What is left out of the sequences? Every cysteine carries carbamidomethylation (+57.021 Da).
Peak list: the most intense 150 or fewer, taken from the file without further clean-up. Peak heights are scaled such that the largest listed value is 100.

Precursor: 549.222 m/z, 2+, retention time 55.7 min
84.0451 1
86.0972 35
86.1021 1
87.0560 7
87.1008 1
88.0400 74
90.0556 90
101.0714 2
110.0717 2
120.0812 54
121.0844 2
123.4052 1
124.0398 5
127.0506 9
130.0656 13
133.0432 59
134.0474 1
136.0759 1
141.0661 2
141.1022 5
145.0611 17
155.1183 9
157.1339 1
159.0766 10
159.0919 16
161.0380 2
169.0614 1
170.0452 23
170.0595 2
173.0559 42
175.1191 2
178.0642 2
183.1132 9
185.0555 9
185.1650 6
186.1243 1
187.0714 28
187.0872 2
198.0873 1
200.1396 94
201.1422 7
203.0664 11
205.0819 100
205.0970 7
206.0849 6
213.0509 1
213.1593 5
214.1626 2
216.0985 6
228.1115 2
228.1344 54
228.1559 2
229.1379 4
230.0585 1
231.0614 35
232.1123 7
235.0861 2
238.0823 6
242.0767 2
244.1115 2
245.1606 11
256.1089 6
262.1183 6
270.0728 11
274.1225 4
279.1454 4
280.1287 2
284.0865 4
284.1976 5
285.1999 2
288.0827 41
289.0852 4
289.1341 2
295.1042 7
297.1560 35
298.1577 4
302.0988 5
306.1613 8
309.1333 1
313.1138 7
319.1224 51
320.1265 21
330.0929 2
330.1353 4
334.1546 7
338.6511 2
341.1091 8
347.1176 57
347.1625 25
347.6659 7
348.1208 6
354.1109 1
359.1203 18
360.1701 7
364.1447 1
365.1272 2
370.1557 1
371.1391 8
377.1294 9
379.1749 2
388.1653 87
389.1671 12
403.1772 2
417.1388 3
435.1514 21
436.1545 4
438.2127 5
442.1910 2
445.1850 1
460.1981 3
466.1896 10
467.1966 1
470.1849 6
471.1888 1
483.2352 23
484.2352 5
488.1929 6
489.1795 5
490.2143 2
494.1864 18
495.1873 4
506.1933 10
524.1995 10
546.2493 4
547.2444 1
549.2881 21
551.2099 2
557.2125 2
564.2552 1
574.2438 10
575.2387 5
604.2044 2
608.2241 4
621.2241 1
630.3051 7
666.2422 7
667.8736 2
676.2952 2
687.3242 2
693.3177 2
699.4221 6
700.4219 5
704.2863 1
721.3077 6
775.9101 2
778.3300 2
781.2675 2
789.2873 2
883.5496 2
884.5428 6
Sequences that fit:
1) NICWFGDDA: high, 99%
Elemental formula: C48H64N12O16S
Bonds covered: 7 of 8
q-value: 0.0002
From protein: Transcription termination/antitermination protein NusA (nusA, A0A6L9JKR9)
Species: Photorhabdus laumondii
Fragment ions: y2 205.0819, a2 200.1396, y1 90.0556, b3 388.1653, Imm-D 88.0400, Imm-C(cam) 133.0432, int(CW) 347.1176, b2 228.1344, Imm-F 120.0812, int(CW-CO) 319.1224, int(GD) 173.0559, int(GDD) 288.0827, int(DD) 231.0614, Imm-L/I 86.0972, y2-H2O 187.0714, int(FGD) 320.1265, int(FGDD) 435.1514, y4-H2O 359.1203, int(CWF) 494.1864, int(GD-CO) 145.0611, Imm-W 159.0919, b3 isotope 389.1671, int(DD-CO) 203.0664, b4 574.2438, y5 524.1995, y5-H2O 506.1933, y4 377.1294, int(WF-CO) 306.1613, b3-NH3 371.1391, int(WF) 334.1546, a2 isotope 201.1422, a1 87.0560, int(FG) 205.0970, a3 360.1701, int(CW) isotope 348.1208, b5 721.3077, y2 isotope 206.0849, b4 isotope 575.2387, y3-H2O 302.0988, int(IC) 274.1225, int(FGDD) isotope 436.1545, a4 546.2493, b2 isotope 229.1379, int(CWF) isotope 495.1873, int(GDD) isotope 289.0852, int(ICW) 460.1981, b4-NH3 557.2125, b6 778.3300, int(CWFG) 551.2099, a5 693.3177, Imm-F isotope 121.0844, b5-NH3 704.2863, b3-H2O 370.1557, a4 isotope 547.2444, Imm-C(cam) isotope 134.0474, Imm-L/I isotope 87.1008

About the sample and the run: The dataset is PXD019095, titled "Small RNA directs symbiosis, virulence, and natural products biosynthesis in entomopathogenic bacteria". The sample under study is from Photorhabdus laumondii. Cleavage enzyme: trypsin. The instrument used was Q Exactive.